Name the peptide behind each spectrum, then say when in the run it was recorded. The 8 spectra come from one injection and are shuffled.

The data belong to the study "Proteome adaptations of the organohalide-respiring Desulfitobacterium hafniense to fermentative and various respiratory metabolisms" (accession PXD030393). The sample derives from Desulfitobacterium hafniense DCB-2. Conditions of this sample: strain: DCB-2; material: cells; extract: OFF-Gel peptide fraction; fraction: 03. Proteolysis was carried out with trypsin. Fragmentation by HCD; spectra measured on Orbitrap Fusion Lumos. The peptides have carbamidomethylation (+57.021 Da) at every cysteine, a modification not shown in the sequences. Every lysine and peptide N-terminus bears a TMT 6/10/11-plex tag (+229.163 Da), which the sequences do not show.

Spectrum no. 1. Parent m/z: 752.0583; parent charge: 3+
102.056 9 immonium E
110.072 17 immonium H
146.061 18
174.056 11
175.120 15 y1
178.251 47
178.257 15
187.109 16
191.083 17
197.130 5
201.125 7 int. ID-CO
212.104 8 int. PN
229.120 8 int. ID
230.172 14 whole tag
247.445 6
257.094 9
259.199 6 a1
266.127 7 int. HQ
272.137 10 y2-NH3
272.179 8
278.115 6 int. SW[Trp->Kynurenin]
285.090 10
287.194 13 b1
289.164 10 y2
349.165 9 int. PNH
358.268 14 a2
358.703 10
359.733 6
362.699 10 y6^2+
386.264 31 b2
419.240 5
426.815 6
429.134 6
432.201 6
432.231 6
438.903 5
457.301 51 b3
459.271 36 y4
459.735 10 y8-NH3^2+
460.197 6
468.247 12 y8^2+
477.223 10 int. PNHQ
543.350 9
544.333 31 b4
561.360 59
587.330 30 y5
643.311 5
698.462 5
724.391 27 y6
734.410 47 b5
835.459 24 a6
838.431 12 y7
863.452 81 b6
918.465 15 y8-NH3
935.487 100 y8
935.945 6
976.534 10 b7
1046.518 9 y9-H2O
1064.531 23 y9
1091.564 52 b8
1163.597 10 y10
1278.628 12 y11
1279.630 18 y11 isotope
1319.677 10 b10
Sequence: GVASW[Trp->Kynurenin]EIDVEPNHQGINR (confidence 90%)
tR = 82.2 min

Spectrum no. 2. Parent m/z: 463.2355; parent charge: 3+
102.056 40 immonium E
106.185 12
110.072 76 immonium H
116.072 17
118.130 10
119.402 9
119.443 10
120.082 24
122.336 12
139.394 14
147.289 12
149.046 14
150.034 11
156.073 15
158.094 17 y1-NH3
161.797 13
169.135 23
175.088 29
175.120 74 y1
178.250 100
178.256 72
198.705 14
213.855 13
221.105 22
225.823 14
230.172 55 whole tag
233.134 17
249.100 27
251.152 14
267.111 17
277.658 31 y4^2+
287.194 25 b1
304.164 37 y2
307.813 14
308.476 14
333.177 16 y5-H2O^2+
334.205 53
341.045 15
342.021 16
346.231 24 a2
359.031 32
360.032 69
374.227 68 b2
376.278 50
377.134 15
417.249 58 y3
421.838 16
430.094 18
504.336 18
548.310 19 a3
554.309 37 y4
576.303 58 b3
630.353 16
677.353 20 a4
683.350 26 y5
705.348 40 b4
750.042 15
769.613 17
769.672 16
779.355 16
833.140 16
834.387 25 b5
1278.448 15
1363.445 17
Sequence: GSW[Oxidation]EEHLER (confidence 90%)
tR = 53.4 min

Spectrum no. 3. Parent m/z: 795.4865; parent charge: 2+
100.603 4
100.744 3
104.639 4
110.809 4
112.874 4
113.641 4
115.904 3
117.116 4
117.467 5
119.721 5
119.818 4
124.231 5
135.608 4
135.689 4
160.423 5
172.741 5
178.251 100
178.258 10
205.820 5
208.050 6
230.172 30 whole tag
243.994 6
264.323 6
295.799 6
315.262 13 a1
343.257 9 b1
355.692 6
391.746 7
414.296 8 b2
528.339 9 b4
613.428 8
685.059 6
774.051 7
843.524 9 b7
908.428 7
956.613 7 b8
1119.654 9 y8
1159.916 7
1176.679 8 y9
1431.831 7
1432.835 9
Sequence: IAGGLTTIEEK (confidence 99%)
tR = 89.7 min

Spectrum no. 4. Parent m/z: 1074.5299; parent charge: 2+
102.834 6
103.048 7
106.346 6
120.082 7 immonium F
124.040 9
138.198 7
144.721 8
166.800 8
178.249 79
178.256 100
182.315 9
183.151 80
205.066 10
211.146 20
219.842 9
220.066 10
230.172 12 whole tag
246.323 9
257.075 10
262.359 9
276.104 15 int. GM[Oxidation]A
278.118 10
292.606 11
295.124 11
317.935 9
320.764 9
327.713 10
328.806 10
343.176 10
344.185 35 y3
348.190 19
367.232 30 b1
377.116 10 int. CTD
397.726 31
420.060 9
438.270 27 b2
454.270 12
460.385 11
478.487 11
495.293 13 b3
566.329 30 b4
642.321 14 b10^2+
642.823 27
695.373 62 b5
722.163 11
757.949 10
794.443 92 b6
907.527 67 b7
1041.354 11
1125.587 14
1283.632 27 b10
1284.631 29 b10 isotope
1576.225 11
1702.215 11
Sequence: HAGAEVICTDVGM[Oxidation]AFPLD (confidence 99%)
tR = 98.1 min

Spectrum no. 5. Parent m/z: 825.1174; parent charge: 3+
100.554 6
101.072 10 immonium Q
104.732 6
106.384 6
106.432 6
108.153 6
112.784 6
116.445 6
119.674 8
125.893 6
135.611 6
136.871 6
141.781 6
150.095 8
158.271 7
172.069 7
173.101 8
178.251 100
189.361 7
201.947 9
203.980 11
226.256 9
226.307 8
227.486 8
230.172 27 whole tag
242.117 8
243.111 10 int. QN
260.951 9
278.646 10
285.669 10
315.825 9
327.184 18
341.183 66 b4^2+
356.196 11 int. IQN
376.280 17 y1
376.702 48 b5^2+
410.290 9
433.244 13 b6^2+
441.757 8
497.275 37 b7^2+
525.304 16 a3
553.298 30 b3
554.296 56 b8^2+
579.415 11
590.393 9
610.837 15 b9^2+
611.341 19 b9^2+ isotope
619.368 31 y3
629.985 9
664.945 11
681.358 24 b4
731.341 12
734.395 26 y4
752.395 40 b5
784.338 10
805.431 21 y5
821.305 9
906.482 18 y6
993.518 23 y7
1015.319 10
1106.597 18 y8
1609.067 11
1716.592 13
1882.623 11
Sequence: EGHQAIQNIFISTADNEK (confidence 99%)
tR = 87.2 min

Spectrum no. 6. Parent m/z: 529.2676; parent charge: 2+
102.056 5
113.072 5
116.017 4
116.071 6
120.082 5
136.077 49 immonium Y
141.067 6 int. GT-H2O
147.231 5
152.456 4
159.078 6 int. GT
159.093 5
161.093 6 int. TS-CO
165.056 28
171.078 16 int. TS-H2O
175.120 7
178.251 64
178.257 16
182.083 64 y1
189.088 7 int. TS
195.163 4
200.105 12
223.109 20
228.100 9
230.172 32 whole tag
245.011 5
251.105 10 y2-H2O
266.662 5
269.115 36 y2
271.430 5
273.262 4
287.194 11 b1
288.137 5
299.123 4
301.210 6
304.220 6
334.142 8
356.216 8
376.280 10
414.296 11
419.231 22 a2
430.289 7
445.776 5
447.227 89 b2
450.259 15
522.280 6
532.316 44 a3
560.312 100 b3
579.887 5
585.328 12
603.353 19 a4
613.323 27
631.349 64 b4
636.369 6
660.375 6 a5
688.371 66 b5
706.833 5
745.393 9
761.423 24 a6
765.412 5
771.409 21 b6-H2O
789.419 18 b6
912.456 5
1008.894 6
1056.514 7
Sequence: GCLAGTSY (confidence 99%)
tR = 72.4 min

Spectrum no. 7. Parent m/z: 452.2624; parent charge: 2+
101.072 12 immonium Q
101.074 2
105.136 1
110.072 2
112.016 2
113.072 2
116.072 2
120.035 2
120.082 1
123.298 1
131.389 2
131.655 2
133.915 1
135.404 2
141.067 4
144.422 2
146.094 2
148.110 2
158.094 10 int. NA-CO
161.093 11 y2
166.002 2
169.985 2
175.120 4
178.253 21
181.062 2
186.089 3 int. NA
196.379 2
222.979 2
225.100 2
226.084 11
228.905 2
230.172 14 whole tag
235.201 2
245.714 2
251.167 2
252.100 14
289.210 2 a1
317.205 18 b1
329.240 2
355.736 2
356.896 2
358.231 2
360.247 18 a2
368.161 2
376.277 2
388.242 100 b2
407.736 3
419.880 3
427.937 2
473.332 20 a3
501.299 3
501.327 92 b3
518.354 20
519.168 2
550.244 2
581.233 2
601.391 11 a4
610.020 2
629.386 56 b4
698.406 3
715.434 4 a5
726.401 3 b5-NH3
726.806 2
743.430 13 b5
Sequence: SALQNAA (confidence 85%)
tR = 59.5 min

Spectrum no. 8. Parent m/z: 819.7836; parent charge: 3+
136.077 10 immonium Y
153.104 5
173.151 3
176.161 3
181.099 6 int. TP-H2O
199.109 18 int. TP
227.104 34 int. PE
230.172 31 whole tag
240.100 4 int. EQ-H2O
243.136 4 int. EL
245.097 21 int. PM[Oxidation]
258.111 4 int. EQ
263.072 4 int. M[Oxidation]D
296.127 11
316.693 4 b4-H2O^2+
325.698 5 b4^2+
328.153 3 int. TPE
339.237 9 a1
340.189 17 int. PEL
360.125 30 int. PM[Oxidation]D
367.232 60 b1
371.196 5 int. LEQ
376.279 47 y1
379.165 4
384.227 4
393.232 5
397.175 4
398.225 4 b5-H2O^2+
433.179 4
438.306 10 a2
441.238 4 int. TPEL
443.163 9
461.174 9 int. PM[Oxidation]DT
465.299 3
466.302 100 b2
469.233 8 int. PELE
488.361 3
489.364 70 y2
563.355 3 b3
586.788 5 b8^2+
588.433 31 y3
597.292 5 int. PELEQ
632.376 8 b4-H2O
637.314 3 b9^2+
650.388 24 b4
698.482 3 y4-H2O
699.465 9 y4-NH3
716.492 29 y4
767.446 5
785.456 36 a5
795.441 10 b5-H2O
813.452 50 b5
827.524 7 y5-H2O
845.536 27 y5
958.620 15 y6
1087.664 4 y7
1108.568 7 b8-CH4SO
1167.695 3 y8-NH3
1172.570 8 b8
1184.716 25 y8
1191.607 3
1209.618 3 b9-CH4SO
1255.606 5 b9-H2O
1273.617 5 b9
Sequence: HVPSYPM[Oxidation]DTPELEQVLK (confidence 90%); alternatively HVPSYP[Oxidation]MDTPELEQVLK (confidence 10%)
tR = 92.0 min